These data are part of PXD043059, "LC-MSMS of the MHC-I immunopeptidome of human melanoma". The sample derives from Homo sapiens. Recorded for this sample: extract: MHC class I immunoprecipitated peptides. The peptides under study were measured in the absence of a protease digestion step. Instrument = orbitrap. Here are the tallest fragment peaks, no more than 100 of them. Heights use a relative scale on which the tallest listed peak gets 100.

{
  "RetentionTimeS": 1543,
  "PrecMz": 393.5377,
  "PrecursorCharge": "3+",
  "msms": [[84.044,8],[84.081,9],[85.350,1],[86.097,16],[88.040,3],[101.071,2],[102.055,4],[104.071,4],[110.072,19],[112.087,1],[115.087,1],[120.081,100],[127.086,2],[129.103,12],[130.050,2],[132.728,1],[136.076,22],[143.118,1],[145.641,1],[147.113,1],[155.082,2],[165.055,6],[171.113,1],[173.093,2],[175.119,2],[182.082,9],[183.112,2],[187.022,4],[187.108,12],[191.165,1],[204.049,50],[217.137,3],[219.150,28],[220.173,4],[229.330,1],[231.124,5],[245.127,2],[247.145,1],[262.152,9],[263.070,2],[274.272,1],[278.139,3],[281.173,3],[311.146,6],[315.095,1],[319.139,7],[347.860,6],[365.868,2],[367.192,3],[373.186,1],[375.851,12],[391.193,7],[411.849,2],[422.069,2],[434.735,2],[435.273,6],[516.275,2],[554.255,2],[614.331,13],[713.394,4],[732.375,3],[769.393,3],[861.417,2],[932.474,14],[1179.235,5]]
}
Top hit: FVAEERKHY, 0.99
Modified residues: none
Chemical formula: C54H79N15O15
Calculated mass: 1177.5880 Da
Error: +2.8 ppm
Intensity explained: 50%
Backbone bonds with an ion: 6 of 8
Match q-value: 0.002
Protein's organism: Homo sapiens
Neutral mass: 1177.591 Da
Assignments: imm(E-H2O) 84.044, imm(K-NH3) 84.081, imm(E) 102.055, imm(H) 110.072, imm(R-NH3) 112.087, imm(F) 120.081, imm(Y) 136.076, int VA-CO 143.118, int VA 171.113, y1 182.082, a2 219.150, b2 247.145, y2 319.139, y8++ 516.275, b6 732.375, y6 861.417, y7 932.474